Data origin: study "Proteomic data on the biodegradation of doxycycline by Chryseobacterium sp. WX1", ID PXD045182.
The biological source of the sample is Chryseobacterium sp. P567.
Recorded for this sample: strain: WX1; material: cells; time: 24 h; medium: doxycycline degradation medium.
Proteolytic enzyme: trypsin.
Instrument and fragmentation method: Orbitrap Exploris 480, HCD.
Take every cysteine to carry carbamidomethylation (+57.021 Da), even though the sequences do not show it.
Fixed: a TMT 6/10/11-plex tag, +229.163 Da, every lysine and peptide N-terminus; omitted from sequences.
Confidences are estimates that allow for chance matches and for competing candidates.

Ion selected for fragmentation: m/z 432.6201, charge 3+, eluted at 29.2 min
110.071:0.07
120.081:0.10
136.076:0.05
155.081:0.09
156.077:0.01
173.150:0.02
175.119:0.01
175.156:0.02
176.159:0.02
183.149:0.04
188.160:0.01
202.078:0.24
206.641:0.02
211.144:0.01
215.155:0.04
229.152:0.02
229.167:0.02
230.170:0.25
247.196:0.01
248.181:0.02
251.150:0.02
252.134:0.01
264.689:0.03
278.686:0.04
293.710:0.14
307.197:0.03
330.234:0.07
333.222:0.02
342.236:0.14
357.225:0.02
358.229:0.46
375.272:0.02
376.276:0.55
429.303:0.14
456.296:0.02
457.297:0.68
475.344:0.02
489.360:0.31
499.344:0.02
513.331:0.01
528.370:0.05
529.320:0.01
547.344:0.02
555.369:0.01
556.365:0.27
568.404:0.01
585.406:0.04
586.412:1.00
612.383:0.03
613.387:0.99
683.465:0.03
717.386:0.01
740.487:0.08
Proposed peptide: QVVGPPLK (confidence 0.99)
Elemental formula: C55[13C]8H108N12[15N]2O14 | Share of listed intensity explained: 84% | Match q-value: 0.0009 | Protein match: C-type cytochrome (EU348_18220, A0A411DRN9) | Protein positions: 52-59 | Measured neutral mass: 1294.838 Da | Order not shown by the fragments: none
Annotation: 155.08: internal GP, 183.15: internal PL-CO, 211.14: internal PL, 230.17: tag ion, 252.13: internal GPP, 293.71: y3^2, 330.23: a1, 342.24: y4^2, 358.23: b1, 376.28: y1, 429.30: a2, 457.30: b2, 489.36: y2, 528.37: a3, 556.37: b3, 568.40: y3-H2O, 586.41: y3, 613.39: b4, 683.47: y4, 740.49: y5